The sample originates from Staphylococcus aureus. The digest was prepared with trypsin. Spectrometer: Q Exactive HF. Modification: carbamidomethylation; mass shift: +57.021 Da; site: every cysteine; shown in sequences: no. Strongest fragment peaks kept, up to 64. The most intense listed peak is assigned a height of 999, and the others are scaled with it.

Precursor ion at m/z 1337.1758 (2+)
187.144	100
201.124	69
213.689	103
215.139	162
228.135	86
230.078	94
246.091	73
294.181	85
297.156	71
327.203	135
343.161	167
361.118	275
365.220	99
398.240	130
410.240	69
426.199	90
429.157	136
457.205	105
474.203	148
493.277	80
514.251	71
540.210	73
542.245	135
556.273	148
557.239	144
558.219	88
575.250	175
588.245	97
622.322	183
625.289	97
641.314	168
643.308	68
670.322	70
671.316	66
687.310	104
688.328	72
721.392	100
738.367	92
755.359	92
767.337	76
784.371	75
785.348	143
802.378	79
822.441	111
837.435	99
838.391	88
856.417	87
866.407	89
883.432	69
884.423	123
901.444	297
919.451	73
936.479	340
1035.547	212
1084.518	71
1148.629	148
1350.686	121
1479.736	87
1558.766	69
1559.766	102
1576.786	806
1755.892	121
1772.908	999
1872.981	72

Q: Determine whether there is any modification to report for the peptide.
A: The answer is no.

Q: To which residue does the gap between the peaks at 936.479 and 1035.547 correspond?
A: A residue mass of 99.068, that of valine (V), matches the observed gap of 99.068.

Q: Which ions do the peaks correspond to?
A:
294.181 y2 +FK
365.220 y3 +A
493.277 y4 +Q
622.322 y5 +E
721.392 y6 +V
822.441 y7 +T
936.479 y8 +N
1035.547 y9 +V
1148.629 y10 +I
1350.686 y12 +SD
1479.736 y13 +E
1576.786 y14 +P
1772.908 y16 +PV
215.139 b2 +TL
575.250 b5 +MND
688.328 b6 +L
802.378 b7 +N
901.444 b8 +V
919.451 y8-17
1558.766 y14-18
1559.766 y14-17
1755.892 y16-17
557.239 b5-18
558.219 b5-17
670.322 b6-18
784.371 b7-18
785.348 b7-17
883.432 b8-18
884.423 b8-17
187.144 a2
201.124 internal TV
228.135 internal LN
230.078 internal ND
246.091 internal MN
327.203 internal LNV
343.161 internal NDL
361.118 internal MND
410.240 internal NVPV
457.205 internal NDLN
474.203 internal LMND
542.245 internal PESDI
641.314 internal PESDIV

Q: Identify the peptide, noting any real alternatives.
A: TLMNDLNVPVPESDIVNTVEQAFK, 0.99

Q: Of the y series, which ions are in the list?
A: y2, y3, y4, y5, y6, y7, y8, y9, y10, y12, y13, y14 and y16.

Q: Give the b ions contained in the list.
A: b2, b5, b6, b7 and b8.